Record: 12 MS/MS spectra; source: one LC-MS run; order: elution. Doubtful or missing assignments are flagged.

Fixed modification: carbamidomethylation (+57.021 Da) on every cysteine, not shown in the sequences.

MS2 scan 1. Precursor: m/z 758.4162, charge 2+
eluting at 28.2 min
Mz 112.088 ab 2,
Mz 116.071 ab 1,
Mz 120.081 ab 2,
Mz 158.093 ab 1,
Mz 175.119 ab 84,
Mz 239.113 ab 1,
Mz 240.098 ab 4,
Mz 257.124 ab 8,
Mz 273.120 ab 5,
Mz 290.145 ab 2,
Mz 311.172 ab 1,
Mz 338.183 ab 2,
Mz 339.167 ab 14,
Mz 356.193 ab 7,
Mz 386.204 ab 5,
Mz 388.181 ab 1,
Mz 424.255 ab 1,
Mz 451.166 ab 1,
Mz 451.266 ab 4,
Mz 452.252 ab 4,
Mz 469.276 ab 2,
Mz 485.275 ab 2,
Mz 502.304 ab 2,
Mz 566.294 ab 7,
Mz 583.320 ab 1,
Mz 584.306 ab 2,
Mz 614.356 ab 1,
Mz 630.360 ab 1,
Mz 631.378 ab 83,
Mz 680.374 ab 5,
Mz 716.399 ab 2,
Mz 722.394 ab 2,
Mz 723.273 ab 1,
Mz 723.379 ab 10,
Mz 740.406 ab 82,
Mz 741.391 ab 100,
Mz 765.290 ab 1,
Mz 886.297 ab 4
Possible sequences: none found

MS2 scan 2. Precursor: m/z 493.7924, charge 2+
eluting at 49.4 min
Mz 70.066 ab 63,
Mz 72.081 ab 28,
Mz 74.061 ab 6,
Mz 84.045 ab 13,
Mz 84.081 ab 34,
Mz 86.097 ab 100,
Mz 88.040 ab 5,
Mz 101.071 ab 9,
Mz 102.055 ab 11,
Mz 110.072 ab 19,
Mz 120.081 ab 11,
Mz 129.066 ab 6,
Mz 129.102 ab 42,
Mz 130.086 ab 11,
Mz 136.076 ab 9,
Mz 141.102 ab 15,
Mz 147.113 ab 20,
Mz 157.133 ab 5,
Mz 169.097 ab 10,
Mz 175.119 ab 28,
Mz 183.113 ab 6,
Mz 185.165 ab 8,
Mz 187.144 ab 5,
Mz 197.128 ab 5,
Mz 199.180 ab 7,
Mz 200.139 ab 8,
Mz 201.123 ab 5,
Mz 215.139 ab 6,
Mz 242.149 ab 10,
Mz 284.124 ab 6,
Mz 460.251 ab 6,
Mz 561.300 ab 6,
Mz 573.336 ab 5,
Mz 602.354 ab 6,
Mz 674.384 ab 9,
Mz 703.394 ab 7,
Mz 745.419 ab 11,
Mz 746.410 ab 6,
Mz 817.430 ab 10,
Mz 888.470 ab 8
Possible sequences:
1. QLAKENRK: 0.50
Identified fragments: 84.05 imm E-H2O, 84.08 imm K-NH3, 86.10 imm L/I, 101.07 a1, 102.06 imm E, 129.10 y1-H2O, 130.09 y1-NH3, 147.11 y1, 242.15 b2, 674.38 y5, 745.42 y6

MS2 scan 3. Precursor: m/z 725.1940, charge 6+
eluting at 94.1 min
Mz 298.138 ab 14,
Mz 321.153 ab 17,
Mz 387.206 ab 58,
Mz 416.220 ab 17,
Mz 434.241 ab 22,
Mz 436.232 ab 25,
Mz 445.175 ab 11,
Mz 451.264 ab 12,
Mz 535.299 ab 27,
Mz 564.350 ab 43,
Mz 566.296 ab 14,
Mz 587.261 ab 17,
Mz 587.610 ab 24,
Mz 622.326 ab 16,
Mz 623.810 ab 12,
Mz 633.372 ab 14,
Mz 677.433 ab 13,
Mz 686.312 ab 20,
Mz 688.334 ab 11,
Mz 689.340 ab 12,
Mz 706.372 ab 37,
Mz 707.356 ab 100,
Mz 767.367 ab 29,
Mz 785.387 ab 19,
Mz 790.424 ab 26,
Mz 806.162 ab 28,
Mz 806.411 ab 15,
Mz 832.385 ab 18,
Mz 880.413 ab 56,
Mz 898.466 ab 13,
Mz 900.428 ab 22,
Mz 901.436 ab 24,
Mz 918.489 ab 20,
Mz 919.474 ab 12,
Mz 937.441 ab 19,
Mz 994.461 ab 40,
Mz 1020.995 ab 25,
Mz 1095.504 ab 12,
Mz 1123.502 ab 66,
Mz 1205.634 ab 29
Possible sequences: no reliable match

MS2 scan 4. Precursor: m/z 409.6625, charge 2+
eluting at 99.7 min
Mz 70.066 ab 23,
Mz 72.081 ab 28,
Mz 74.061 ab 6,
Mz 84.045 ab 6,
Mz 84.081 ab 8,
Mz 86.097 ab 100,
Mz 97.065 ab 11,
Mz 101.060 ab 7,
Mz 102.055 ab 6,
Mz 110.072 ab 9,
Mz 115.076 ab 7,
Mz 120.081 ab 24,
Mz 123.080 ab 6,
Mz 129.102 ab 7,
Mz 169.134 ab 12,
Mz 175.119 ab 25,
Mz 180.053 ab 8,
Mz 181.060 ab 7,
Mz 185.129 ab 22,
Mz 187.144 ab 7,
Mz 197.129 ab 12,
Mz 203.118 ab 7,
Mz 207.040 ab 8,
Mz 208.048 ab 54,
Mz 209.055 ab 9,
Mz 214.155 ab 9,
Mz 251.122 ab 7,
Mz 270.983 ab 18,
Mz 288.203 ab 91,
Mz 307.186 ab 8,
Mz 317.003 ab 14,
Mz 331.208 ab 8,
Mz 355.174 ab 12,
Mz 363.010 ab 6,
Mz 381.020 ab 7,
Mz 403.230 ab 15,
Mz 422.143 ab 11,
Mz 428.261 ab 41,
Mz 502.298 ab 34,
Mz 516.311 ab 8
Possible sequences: not identified

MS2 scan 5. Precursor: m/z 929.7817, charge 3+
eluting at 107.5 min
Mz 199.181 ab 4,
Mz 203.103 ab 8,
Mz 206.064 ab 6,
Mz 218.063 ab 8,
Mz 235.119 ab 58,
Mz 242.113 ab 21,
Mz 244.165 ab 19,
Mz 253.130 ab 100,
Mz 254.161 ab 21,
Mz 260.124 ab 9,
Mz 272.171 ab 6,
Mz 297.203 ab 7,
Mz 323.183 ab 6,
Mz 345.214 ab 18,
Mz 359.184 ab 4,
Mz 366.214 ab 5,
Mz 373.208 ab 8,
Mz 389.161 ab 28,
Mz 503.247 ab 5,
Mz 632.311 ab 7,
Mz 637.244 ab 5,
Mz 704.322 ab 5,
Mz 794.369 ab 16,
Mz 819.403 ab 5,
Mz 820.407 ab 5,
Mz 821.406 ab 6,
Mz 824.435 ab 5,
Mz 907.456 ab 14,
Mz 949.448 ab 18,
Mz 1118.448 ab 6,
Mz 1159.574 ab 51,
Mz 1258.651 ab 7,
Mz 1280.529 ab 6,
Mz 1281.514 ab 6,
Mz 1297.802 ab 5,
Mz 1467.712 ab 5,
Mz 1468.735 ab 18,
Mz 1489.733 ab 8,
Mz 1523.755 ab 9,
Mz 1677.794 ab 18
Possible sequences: not identified

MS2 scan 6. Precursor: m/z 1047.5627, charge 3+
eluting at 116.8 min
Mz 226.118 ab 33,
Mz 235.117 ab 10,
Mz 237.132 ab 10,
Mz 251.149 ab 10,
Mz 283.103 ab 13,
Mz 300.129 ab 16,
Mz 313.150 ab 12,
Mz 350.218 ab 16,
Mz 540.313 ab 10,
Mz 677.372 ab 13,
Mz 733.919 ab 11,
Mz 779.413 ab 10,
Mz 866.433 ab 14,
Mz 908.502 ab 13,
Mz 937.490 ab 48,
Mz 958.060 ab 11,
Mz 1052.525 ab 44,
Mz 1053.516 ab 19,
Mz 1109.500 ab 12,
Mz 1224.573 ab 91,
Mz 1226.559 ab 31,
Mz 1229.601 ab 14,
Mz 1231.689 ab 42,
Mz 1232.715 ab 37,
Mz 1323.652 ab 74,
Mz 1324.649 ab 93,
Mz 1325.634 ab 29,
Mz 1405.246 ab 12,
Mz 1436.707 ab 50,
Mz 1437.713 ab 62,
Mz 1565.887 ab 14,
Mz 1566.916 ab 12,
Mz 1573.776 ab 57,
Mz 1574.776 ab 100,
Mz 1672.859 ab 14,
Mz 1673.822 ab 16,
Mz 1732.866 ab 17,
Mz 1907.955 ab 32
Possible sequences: no peptide assigned

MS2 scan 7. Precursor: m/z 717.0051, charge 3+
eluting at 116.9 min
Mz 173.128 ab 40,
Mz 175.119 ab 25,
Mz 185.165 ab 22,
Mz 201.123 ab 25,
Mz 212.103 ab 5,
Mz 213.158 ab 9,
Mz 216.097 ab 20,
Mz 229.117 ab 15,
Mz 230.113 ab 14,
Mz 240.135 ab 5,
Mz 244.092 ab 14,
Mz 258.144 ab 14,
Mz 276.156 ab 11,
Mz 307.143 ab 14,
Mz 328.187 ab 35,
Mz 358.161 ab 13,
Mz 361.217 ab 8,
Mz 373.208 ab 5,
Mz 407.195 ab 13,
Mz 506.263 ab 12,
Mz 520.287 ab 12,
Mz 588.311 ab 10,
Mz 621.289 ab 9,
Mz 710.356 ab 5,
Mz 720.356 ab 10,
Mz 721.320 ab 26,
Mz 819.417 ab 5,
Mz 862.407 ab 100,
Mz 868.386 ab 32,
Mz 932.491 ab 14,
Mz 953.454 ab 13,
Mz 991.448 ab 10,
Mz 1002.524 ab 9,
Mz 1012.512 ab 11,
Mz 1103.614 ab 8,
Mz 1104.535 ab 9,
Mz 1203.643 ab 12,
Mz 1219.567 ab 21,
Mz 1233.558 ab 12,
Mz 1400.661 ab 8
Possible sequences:
1. NEDELELRESDVVDVMEK: 0.90
Identified fragments: 216.10 a2, 244.09 b2, 258.14 y2-H2O, 276.16 y2, 407.20 y3, 506.26 y4, 621.29 y5, 710.36 y12(2+), 720.36 y6, 819.42 y7, 953.45 y16(2+)

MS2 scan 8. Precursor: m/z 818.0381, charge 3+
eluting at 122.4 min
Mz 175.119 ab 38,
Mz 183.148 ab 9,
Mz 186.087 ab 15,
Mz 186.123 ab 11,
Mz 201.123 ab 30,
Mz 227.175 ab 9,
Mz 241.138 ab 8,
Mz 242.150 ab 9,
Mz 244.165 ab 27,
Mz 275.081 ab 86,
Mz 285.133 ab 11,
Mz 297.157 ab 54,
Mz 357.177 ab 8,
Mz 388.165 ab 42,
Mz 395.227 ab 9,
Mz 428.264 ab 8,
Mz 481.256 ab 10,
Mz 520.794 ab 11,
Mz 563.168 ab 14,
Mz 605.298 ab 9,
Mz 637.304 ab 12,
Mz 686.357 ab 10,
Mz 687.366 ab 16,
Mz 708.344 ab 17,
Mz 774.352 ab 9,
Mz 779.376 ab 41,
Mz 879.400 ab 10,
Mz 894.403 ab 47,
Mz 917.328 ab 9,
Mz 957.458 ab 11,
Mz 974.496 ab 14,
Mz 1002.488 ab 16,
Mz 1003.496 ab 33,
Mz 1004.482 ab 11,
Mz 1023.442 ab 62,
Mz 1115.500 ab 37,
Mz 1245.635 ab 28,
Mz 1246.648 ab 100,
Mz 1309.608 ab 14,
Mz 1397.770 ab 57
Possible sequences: no confident match

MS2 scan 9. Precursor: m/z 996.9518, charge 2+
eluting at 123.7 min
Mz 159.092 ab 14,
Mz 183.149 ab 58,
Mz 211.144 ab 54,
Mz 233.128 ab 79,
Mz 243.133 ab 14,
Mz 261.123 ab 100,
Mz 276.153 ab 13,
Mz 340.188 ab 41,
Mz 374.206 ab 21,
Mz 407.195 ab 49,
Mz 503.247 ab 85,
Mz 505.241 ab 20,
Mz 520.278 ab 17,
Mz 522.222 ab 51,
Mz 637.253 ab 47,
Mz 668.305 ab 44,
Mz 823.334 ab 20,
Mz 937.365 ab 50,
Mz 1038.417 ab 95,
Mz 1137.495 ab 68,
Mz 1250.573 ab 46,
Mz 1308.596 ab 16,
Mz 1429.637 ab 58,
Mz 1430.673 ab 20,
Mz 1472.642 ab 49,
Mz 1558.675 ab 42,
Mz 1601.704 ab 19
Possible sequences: no peptide assigned

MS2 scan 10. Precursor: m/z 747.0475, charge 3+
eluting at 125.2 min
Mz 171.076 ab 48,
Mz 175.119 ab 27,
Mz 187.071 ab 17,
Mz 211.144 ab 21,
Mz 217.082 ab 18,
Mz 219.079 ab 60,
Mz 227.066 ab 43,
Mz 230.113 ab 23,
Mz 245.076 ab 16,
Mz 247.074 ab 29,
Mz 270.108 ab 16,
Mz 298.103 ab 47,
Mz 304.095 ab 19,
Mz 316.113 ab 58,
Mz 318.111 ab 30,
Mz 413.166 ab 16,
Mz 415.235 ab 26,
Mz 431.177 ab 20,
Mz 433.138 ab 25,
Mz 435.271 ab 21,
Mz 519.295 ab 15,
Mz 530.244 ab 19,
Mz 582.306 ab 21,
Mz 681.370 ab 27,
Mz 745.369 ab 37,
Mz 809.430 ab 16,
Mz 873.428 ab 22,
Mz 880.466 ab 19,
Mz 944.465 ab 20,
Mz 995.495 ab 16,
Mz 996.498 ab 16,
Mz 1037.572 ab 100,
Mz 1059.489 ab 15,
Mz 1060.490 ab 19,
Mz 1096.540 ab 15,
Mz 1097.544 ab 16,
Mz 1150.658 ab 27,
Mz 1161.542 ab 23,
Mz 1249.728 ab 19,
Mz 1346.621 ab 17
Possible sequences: no reliable match
Some peaks fit a peptide that may have been co-isolated: DMGEMVTQGQTDAQYM(+15.99)FLR [z=3] - 175.12 y1, 247.07 b2, 304.10 b3, 433.14 b4, 435.27 y3, 582.31 y4, 745.37 y5, 873.43 y6, 944.47 y7, 1059.49 y8

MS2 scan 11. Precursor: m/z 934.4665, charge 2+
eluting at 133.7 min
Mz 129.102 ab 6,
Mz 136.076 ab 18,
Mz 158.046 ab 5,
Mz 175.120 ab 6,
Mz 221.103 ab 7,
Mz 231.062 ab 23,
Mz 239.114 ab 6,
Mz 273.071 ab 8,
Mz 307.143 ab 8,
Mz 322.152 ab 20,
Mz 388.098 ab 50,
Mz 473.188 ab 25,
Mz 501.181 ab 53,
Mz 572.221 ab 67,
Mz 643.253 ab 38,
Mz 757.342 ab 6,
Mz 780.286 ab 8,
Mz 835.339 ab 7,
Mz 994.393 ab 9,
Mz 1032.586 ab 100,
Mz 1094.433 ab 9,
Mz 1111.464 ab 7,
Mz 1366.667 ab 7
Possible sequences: no reliable match

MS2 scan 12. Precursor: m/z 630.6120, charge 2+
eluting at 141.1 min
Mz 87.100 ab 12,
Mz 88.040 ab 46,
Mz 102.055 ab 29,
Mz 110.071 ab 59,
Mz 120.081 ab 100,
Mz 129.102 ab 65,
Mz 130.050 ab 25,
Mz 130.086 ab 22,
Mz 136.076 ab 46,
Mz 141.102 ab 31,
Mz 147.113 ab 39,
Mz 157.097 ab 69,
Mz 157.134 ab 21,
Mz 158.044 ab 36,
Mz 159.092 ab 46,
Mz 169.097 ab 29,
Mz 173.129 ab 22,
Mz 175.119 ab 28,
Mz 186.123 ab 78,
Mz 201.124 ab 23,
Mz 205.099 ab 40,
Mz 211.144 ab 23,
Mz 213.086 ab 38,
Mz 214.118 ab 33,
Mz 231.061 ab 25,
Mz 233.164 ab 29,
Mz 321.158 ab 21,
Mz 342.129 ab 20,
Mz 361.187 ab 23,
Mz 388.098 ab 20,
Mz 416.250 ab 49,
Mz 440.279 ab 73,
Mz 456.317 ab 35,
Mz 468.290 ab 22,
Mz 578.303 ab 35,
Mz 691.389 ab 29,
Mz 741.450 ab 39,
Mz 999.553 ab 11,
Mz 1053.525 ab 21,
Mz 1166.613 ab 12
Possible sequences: no peptide assigned

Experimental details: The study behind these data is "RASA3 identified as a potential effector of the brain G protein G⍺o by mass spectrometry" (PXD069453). In terms of species, the sample is from Mus musculus. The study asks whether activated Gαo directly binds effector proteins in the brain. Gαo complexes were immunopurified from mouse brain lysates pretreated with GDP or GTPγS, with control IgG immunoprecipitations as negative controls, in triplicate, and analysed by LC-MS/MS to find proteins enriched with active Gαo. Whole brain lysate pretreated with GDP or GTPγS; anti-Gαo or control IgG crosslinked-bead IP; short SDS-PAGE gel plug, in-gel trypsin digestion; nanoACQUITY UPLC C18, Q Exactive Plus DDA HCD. Experimental condition: material: whole brain lysate immunoprecipitate; treatment: control IgG IP; extract: gel plug in-gel tryptic digest. The proteins had been digested by trypsin. The experiment used Q Exactive Plus as its mass spectrometer.